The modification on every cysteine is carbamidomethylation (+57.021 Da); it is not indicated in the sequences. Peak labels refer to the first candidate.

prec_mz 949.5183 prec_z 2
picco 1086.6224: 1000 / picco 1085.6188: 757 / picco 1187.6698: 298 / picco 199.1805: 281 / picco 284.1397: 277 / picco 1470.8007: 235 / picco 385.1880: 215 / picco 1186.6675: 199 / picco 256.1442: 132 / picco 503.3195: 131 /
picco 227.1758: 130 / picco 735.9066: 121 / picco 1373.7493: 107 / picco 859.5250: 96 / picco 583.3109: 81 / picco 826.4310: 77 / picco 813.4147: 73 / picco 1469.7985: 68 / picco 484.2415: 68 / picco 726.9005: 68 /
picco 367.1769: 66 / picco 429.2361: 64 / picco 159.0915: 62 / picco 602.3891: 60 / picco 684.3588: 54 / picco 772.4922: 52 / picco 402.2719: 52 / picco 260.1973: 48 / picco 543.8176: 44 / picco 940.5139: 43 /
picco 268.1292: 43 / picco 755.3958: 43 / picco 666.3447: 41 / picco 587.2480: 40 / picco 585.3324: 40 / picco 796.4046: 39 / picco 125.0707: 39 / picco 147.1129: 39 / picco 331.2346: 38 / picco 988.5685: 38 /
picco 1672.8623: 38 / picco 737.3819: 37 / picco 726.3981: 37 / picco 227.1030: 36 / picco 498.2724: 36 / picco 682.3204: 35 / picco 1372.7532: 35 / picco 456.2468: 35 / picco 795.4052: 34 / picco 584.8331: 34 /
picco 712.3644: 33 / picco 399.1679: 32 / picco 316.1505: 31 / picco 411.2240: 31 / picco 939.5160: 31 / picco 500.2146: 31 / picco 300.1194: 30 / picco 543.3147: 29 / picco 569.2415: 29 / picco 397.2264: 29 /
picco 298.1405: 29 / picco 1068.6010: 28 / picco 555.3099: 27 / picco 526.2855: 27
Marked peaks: 147.1129: y1; 159.0915: imm. W; 199.1805: a2; 227.1030: internal PE; 227.1758: b2; 256.1442: internal PW-CO; 260.1973: y2; 284.1397: internal PW; 298.1405: internal LSD-H2O; 300.1194: internal SDP; 316.1505: internal LSD; 331.2346: y3; 367.1769: internal PWT-H2O; 385.1880: internal PWT; 399.1679: internal DPW; 402.2719: y4; 411.2240: b4-H2O; 429.2361: b4; 484.2415: internal PESGL; 500.2146: internal DPWT; 503.3195: y5; 526.2855: b5; 543.3147: y11++; 583.3109: internal PESGLV; 584.8331: y12-H2O++; 585.3324: y12-H2O++ 13C; 602.3891: y6; 712.3644: b6; 726.3981: y14-H2O++; 772.4922: y8; 795.4052: b7-H2O; 813.4147: b7; 859.5250: y9; 940.5139: precursor-H2O++; 988.5685: y10; 1068.6010: y11-NH3; 1085.6188: y11; 1086.6224: y11 13C; 1186.6675: y12; 1372.7532: y13; 1469.7985: y14
Interpretation: LLSDPWTPESGLVTAALK (confidence 0.99)
Elemental formula: C87H140N20O27 | Intensity explained: 75% | Cleavages seen: 14 of 17 | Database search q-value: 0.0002

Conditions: Organism: Lathyrus oleraceus. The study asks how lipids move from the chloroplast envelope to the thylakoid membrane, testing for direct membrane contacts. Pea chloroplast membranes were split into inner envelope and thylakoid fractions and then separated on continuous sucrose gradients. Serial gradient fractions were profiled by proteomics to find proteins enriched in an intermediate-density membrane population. Sample conditions: material: chloroplast membrane fraction; extract: sucrose gradient membrane fraction, in-gel tryptic digest. Cleavage enzyme: trypsin. Measurements were performed with Orbitrap Eclipse as the instrument.